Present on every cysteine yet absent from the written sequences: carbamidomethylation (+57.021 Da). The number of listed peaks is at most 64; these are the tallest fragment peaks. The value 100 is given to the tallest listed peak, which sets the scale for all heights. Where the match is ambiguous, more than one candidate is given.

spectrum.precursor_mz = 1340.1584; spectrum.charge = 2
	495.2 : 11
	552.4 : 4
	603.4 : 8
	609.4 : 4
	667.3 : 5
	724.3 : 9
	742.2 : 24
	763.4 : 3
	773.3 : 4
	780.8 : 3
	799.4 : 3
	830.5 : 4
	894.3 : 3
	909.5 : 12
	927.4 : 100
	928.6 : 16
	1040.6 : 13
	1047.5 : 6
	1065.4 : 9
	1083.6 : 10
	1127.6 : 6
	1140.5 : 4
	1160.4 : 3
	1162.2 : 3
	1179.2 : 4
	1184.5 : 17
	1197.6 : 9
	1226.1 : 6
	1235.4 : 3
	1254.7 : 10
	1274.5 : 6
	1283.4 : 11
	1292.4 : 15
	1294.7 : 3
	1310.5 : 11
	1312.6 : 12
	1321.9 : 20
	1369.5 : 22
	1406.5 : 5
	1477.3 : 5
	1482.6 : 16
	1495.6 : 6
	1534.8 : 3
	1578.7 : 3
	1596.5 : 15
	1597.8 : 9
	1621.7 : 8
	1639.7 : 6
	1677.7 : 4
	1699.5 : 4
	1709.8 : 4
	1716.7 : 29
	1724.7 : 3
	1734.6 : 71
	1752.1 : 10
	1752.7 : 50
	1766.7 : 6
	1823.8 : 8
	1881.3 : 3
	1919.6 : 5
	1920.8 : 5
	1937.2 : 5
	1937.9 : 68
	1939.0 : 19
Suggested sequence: GGGGGGGIGGN[+0.9840]GGGGINLGGAGSLPGGLGLGDGGK [95%]
Formula: C109H179N37O42; Intensity explained: 81%; Backbone bonds with an ion: 19 of 34; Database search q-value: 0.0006; Protein: Uncharacterized protein (NPIL_72651, A0A8X6JY26); Position in protein: 295-329; Species: Nephila pilipes; Precursor neutral mass: 2678.302 Da; Residues whose order the peaks leave open: I8-N11, G20-A21, G27-L28, G29-K35
Peaks accounted for:
mz,ion
495.2,b8-H2O
603.4,y7
724.3,b11-H2O
742.2,b11
773.3,y9
830.5,y10
909.5,y11-H2O
927.4,y11
928.6,y11 iso1
1040.6,y12
1065.4,b16-H2O
1083.6,b16
1127.6,y13
1140.5,y28++
1184.5,y14
1197.6,y30++ or b17
1226.1,y31++
1254.7,y32++
1283.4,y33++
1292.4,b18-H2O
1310.5,b18
1312.6,y16
1369.5,y17
1406.5,b20-H2O
1482.6,y18
1495.6,b21
1578.7,y19-H2O
1596.5,y19
1621.7,b23-H2O
1639.7,b23
1709.8,y20
1724.7,a24
1734.6,b24-H2O
1752.7,b24
1766.7,y21
1823.8,y22
1920.8,y24-NH3
1937.9,y24
1939.0,y24 iso1

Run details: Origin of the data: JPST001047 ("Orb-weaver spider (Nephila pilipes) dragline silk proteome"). Organism: Nephila pilipes. Conditions of this sample: material: dragline silk. Enzyme used for proteolysis: trypsin. Acquisition instrument: LTQ Orbitrap. MS2 resolution: low (0.5 m/z tolerance).